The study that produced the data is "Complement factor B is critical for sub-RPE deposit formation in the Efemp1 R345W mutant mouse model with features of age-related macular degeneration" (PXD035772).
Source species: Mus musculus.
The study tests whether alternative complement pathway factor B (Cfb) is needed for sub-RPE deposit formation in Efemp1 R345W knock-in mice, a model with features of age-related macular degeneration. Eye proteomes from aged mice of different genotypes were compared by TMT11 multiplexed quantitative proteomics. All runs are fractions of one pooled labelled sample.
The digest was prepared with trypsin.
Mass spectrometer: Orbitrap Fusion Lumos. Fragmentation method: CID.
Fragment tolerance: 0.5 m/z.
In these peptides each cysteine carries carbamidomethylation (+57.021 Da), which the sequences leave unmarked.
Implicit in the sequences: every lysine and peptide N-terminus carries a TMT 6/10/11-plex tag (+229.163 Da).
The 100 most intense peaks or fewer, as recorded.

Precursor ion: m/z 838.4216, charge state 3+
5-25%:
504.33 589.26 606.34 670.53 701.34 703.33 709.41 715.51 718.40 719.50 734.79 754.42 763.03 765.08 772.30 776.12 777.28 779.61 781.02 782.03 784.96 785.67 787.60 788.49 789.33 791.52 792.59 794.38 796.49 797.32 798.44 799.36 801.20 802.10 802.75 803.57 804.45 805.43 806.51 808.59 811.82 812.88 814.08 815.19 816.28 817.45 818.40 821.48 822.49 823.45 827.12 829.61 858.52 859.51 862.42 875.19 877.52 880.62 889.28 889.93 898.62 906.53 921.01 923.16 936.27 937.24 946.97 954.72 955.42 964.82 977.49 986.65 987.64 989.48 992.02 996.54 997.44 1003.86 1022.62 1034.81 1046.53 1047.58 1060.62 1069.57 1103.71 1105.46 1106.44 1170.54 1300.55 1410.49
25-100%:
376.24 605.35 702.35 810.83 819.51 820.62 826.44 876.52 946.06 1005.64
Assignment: CQAICDQW[+3.9949]DNLGTLTQK
Estimated probability: 85%
Modified residues: oxidation to kynurenine on W8
Calculated mass: 2512.2456 Da
Mass error: -1.0 ppm
Share of listed intensity explained: 51%
Protein: Alpha-actinin-3 (Actn3, O88990)
Protein's organism: Mus musculus
Measured neutral mass: 2512.243 Da
Peak annotations: y1 (376.24), y2 (504.33), y3 (605.35), y4 (718.40), y5 (819.51), y6 (876.52), y8 (1103.71), y12++ (826.44), y13++ (906.53), b3 (589.26), b4 (702.35), b5 (862.42), b6 (977.49), b7 (1105.46), b9 (1410.49), b10++ (763.03), b13++ (898.62), b15++ (1005.64), b16++ (1069.57), y6-H2O (858.52), b14-H2O++ (946.06), b15-H2O++ (996.54), b16-H2O++ (1060.62), y3 13C (606.34), b4 13C (703.33), y5 13C (820.62), y6 13C (877.52), b7 13C (1106.44)